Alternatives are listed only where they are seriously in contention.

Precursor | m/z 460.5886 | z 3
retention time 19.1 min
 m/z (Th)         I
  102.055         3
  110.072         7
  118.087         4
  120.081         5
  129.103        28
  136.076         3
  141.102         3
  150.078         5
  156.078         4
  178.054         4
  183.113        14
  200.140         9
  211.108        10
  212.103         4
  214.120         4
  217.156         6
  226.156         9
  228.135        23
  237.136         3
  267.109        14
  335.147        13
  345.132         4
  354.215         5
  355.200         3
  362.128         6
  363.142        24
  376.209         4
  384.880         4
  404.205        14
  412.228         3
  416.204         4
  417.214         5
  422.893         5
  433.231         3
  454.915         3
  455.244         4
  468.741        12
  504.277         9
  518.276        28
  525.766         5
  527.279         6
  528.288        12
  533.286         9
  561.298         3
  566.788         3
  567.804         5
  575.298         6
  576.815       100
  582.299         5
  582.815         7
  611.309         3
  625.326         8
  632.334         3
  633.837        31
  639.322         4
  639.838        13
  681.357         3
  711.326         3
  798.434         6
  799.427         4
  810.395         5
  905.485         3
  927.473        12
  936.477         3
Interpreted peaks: immonium E at 102.06, immonium H at 110.07, y1 at 118.09, a2 at 200.14, b2-17 at 211.11, internal-NP at 212.10, y2 at 217.16, internal-PK at 226.16, b2 at 228.14, internal-VH at 237.14, y3 at 354.22, internal-PKE at 355.20, y10^3 at 384.88, y11^3 at 422.89, precursor-17^3 at 454.92, precursor-17^3 iso1 at 455.24, y9^2 at 528.29, y10-18^2 at 567.80, y10^2 at 576.82, b10^2 at 582.30, y11-17^2 at 625.33, y11^2 at 633.84, y7 at 798.43, b8 at 927.47
Call: INPKEGC(+57.02)KVHVV [high]
Modifications: carbamidomethylation on C7
Molecular formula: C60H102N18O17S
Calculated monoisotopic mass: 1378.7391 Da
Bonds covered: 8 of 11
Organism: Homo sapiens
Neutral mass: 1378.744 Da
Order not shown by the fragments: K4-E5, G6-K8

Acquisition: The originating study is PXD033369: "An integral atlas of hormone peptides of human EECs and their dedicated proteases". Sample source (organism): Homo sapiens. Experimental condition: genotype: wild type. The peptides went into the measurement without being digested by a protease. What were the spectra measured on? Orbitrap Exploris 480.